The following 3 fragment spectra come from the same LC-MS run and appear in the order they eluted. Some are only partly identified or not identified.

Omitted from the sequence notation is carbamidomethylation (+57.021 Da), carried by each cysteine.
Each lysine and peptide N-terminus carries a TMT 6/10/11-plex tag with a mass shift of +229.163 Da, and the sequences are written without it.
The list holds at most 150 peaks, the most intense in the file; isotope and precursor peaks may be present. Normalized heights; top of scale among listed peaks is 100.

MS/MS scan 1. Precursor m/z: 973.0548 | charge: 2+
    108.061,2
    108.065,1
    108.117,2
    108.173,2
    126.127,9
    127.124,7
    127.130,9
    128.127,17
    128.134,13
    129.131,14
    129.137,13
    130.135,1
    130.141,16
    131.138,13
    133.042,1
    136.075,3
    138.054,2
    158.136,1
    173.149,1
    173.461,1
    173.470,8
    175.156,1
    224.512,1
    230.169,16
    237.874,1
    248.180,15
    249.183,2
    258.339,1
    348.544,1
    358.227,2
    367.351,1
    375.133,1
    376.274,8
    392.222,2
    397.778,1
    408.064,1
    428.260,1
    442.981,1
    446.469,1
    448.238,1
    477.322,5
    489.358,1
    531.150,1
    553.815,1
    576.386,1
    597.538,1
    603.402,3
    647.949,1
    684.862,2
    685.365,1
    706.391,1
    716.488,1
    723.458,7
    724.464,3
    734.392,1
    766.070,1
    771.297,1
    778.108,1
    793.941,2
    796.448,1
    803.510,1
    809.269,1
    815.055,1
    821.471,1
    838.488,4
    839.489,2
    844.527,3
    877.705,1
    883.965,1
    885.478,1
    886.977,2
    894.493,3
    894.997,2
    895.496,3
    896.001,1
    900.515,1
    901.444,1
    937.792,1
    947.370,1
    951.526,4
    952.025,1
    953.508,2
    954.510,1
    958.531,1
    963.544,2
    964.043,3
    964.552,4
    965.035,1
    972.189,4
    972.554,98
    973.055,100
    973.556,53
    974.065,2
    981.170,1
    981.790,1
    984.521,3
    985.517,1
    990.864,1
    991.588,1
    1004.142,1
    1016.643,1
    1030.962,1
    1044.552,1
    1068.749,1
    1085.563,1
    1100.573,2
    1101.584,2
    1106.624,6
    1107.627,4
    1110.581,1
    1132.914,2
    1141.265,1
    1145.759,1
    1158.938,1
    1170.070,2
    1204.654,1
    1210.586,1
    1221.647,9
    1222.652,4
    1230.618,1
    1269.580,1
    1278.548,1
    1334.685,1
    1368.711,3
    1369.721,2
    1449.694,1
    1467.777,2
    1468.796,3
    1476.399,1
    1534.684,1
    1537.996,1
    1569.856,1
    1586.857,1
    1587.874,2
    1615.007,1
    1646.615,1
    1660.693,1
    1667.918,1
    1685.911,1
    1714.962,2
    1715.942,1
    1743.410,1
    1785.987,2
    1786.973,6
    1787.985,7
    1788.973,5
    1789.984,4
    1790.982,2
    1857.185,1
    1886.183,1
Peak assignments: 376.274 [y1] | 477.322 [y2] | 576.386 [y3] | 723.458 [y4] | 838.488 [y5] | 953.508 [y6] | 1100.573 [y7] | 1586.857 [y9] | 793.941 [y9++] | 358.227 [b1] | 844.527 [b3] | 991.588 [b4] | 1106.624 [b5] | 553.815 [b5++] | 1221.647 [b6] | 1368.711 [b7] | 684.862 [b7++] | 1467.777 [b8] | 734.392 [b8++] | 1569.856 [y9-NH3] | 963.544 [p-H2O++] | 964.043 [p-NH3++] | 972.554 [p++] | 230.169 [tag ion] | 126.127 [tag reporter] | 127.124 [tag reporter] | 127.130 [tag reporter] | 128.127 [tag reporter] | 128.134 [tag reporter] | 129.131 [tag reporter] | 129.137 [tag reporter] | 130.135 [tag reporter] | 130.141 [tag reporter] | 131.138 [tag reporter] | 685.365 [b7++ 13C] | 724.464 [y4 13C] | 839.489 [y5 13C] | 954.510 [y6 13C] | 964.552 [p-NH3++ 13C] | 973.055 [p++ 13C] | 973.556 [p++ 13C2] | 974.065 [p++ 13C3] | 1101.584 [y7 13C] | 1107.627 [b5 13C] | 1222.652 [b6 13C] | 1369.721 [b7 13C] | 1587.874 [y9 13C]
Proposed sequence: QKEFDDFVTK picked at isotope +1
Confidence: 0.99
Could also be: n/a
Modified residues: only the fixed ones
Molecular formula: C81[13C]12H145N16[15N]3O25
Protein's organism: Chaetomium thermophilum
Precursor neutral mass: 1944.095 Da (M+1 peak)

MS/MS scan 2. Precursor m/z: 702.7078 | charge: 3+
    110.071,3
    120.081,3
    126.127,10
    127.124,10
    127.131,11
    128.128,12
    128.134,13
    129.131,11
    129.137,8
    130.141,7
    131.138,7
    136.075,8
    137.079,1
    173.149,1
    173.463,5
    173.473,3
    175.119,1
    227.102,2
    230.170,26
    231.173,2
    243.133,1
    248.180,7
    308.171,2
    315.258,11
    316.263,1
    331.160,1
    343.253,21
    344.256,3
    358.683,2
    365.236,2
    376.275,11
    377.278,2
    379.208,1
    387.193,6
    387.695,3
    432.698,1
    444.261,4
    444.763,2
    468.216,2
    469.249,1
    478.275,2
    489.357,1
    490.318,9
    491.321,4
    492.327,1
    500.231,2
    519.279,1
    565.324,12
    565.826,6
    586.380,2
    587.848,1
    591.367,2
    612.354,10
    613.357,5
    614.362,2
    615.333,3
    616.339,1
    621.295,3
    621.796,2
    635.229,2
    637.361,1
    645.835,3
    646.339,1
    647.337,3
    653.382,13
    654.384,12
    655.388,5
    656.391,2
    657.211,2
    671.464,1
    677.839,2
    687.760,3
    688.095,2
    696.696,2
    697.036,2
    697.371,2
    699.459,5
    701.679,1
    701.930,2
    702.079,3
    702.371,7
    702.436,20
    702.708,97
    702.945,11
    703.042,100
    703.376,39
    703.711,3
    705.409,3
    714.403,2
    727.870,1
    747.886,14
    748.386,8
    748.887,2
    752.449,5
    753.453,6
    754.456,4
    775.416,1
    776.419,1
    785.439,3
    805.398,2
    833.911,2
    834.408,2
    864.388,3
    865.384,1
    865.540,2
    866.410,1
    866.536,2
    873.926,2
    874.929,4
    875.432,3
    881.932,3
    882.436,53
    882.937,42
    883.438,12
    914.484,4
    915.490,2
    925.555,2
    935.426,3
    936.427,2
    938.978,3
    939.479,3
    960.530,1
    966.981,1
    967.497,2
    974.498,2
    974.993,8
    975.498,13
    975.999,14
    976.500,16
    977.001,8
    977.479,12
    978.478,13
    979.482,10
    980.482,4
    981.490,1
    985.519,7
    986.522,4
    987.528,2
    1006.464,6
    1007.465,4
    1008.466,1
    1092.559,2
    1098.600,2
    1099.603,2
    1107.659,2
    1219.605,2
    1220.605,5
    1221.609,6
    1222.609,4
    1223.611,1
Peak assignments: 376.275 [y1] | 490.318 [y2] | 653.382 [y3] | 752.449 [y4] | 865.540 [y5] | 565.324 [y7++] | 747.886 [y10++] | 805.398 [y11++] | 833.911 [y12++] | 882.436 [y13++] | 343.253 [b1] | 612.354 [b4] | 775.416 [b5] | 977.479 [b7] | 873.926 [y13-NH3++] | 315.258 [a1] | 702.708 [p+++] | 635.229 [internal PGDYSD] | 136.075 [Imm-Y] | 230.170 [tag ion] | 126.127 [tag reporter] | 127.124 [tag reporter] | 127.131 [tag reporter] | 128.128 [tag reporter] | 128.134 [tag reporter] | 129.131 [tag reporter] | 129.137 [tag reporter] | 130.141 [tag reporter] | 131.138 [tag reporter] | 137.079 [Imm-Y 13C] | 231.173 [tag ion 13C] | 316.263 [a1 13C] | 344.256 [b1 13C] | 377.278 [y1 13C] | 491.321 [y2 13C] | 492.327 [y2 13C2] | 565.826 [y7++ 13C] | 613.357 [b4 13C] | 614.362 [b4 13C2] | 703.042 [p+++ 13C] | 703.376 [p+++ 13C2] | 703.711 [p+++ 13C3] | 748.386 [y10++ 13C] | 748.887 [y10++ 13C2] | 834.408 [y12++ 13C] | 866.536 [y5 13C] | 882.937 [y13++ 13C] | 883.438 [y13++ 13C2] | 978.478 [b7 13C] | 979.482 [b7 13C2] | 980.482 [b7 13C3]
Proposed sequence: LPGDYSDIEIVYNK, carrying a sodium ion in place of a proton (+21.982 Da) at an undetermined site
Confidence: 0.90
Could also be: n/a
Protein's organism: Chaetomium thermophilum
Precursor neutral mass: 2105.102 Da

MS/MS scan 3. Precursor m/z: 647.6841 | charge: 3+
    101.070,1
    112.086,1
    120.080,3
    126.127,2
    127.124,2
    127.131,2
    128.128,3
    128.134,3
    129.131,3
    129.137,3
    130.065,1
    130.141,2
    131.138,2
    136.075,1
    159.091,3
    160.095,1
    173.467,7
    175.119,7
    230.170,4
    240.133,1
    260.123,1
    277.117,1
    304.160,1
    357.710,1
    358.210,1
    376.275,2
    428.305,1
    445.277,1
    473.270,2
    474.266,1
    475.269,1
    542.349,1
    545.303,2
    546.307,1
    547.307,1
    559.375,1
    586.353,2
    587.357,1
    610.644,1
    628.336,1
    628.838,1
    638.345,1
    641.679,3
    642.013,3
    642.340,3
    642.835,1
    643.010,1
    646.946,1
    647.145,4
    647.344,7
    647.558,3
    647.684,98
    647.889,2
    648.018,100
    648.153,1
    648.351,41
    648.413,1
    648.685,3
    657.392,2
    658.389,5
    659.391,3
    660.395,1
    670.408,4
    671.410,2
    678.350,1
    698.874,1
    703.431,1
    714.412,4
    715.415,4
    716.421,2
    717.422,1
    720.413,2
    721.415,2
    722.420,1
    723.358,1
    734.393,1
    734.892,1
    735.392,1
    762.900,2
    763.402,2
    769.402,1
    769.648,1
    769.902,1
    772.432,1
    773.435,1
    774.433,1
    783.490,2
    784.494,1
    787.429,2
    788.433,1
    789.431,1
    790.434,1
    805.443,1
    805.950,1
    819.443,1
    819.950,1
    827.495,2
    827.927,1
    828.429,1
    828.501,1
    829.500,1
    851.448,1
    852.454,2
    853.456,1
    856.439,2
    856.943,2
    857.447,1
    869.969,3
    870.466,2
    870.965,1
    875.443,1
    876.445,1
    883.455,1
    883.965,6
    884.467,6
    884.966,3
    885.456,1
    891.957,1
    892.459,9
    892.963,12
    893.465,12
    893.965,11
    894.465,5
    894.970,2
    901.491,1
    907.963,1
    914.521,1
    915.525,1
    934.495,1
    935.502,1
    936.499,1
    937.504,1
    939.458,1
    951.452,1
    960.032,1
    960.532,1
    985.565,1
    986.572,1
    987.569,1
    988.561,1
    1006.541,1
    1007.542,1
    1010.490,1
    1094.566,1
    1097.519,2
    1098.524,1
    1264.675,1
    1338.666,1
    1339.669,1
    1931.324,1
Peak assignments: none made
Proposed sequence: unassigned
Precursor neutral mass: 1940.030 Da

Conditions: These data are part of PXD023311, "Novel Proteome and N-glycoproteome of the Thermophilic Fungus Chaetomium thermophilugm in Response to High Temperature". Sample: Thermochaetoides thermophila. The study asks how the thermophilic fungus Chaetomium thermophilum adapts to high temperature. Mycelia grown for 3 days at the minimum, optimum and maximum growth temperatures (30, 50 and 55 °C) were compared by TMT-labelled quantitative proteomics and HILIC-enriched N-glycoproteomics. Sample details: strain: CGMCC 3.17990; material: mycelium; medium: CCM medium; time: 3 days growth; temperature: 30, 50 and 55 °C mixed in one TMT set; fraction: 18. The peptides result from digestion with trypsin. Data were collected with HCD fragmentation on Q Exactive Plus.